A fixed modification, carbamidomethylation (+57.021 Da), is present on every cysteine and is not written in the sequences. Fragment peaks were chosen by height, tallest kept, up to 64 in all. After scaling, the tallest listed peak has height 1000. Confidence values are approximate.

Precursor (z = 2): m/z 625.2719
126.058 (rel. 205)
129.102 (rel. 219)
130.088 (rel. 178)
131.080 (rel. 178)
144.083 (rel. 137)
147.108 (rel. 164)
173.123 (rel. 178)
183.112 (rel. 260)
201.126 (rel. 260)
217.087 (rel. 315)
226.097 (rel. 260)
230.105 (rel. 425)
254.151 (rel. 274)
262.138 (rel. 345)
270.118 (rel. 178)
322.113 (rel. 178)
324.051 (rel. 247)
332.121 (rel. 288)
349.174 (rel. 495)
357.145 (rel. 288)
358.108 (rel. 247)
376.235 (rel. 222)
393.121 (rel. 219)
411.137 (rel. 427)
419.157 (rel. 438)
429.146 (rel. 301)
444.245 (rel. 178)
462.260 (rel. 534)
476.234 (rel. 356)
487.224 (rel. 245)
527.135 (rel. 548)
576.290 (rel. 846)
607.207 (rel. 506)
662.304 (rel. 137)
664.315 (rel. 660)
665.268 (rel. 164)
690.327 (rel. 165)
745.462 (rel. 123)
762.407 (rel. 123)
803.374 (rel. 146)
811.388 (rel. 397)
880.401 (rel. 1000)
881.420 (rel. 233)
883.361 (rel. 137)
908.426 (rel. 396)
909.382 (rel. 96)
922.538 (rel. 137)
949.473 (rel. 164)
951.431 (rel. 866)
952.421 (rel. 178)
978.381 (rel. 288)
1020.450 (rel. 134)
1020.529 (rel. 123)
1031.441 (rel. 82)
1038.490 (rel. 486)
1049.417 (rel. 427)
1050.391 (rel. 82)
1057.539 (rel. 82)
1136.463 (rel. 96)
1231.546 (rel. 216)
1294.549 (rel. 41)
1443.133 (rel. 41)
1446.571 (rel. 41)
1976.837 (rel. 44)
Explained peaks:
* 262.138 = y2 +DK
* 349.174 = y3 +S
* 462.260 = y4 +I
* 664.315 = y6 +SD
* 811.388 = y7 +F
* 978.381 = y8 +S[Phospho]
* 1049.417 = y9 +A
* 1136.463 = y10 +S
* 201.126 = b2 +LS
* 129.102 = y1-18
* 130.088 = y1-17
* 444.245 = y4-18
* 880.401 = y8-98
* 951.431 = y9-98
* 476.234 = y9-98^2
* 1038.490 = y10-98
* 183.112 = b2-18
* 254.151 = b3-18
* 883.361 = b8-18
* 576.290 = prec-98^2
First choice: LSAS[Phospho]FSDISDK (prob. 0.98)
Monoisotopic mass: 1248.5275 Da; Explained intensity: 48%; Bonds covered: 8 of 10; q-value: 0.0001; Measured neutral mass: 1248.529 Da

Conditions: The sample: organism: Physcomitrella patens. Digestion protease: trypsin. Spectra were acquired on TripleTOF 5600.